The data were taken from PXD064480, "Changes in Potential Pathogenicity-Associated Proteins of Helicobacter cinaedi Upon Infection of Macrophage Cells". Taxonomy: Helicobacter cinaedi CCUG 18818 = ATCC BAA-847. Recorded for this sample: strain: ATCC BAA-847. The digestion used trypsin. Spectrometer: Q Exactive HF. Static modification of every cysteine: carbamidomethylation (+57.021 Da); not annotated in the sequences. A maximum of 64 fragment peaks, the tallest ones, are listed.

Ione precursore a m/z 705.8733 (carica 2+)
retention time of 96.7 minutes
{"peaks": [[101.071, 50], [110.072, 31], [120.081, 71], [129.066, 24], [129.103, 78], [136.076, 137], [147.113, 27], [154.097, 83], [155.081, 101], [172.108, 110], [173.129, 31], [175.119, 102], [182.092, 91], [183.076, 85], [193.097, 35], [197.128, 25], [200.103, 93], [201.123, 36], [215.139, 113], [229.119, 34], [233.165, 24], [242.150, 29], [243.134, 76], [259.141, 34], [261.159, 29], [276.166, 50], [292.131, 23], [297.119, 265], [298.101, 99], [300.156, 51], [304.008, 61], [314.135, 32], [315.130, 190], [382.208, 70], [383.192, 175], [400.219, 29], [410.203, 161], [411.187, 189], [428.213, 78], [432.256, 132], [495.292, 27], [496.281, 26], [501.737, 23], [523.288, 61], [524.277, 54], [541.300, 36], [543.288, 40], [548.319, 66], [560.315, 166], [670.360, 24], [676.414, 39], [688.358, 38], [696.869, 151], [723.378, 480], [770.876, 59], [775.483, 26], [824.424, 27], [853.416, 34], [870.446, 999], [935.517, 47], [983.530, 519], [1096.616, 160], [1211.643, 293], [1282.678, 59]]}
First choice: QADLLFYQGVTR (near certain, 99%)
Mods: none | Molecular formula: C64H99N17O19 | Bond coverage: 10 of 11 | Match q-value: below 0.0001
Peak labels:
175.119,y1
276.166,y2
432.256,y4
560.315,y5
723.378,y6
870.446,y7
983.530,y8
1096.616,y9
1211.643,y10
1282.678,y11
200.103,b2
315.130,b3
428.213,b4
541.300,b5
259.141,y2-NH3
543.288,y5-NH3
853.416,y7-NH3
182.092,b2-H2O
183.076,b2-NH3
297.119,b3-H2O
298.101,b3-NH3
410.203,b4-H2O
411.187,b4-NH3
523.288,b5-H2O
670.360,b6-H2O
101.071,a1
172.108,a2
400.219,a4
696.869,precursor-H2O 2+
173.129,int VT-CO
201.123,int VT
229.119,int DL
233.165,int LF-CO
261.159,int LF
292.131,int YQ
120.081,imm(F)
136.076,imm(Y)
Probably mixed in: EIGYIPTDYECVKPIYR (3+), giving b2 243.134, b3 300.156, y4 548.319, y5 676.414, y6 775.483, y7 935.517